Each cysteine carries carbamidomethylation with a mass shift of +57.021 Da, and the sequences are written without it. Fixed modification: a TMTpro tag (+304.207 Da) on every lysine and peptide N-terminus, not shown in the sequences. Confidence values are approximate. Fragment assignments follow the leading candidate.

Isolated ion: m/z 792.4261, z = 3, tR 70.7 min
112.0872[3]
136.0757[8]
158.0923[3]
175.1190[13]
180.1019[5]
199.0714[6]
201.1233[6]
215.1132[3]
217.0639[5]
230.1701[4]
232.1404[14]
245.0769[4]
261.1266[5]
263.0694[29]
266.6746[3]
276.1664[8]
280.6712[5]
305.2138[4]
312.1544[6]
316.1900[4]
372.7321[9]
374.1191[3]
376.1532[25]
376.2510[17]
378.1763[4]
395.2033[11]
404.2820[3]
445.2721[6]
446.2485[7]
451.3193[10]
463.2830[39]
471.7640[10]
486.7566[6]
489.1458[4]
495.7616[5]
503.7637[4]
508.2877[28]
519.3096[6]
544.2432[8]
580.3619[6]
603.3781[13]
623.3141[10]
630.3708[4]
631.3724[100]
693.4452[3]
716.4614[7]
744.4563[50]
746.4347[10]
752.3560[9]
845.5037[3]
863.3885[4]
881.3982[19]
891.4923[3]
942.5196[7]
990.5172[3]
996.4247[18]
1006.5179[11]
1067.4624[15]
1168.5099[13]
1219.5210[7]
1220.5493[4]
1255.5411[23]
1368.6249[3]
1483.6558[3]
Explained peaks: 451.3193 is y1 +K, 580.3619 is y2 +E, 693.4452 is y3 +L, 990.5172 is b7, 136.0757 is Y immonium, 305.2138 is intact tag
Peptide call: GINEGNTIASYEELEK - very likely, 90%
Chemical formula: C91[13C]14H169N21[15N]4O36; Theoretical neutral mass: 2374.2513 Da; Mass error: +2.2 ppm; Share of listed intensity explained: 5%; Bonds covered: 4 of 15; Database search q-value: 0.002; Order taken from the database: G1-T7, I8-E13
Looks chimeric with: ASPALM[Oxidation]DLSTADEEDLYGR [z=3] - 175.1190 is y1, 232.1404 is y2, 395.2033 is y3, 463.2830 is b2, 508.2877 is y4, 623.3141 is y5, 631.3724 is b4, 744.4563 is b5, 752.3560 is y6, 881.3982 is y7, 891.4923 is b6, 996.4247 is y8, 1006.5179 is b7, 1067.4624 is y9, 1168.5099 is y10, 1255.5411 is y11, 1368.6249 is y12, 1483.6558 is y13

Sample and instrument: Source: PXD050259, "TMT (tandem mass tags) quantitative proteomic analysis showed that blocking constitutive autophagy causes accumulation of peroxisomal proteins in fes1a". Species: Arabidopsis thaliana. Conditions of this sample: material: seedlings; medium: MS solid medium. The peptides come from proteins digested with trypsin. The spectra come from Q Exactive HF, and fragmentation was by HCD.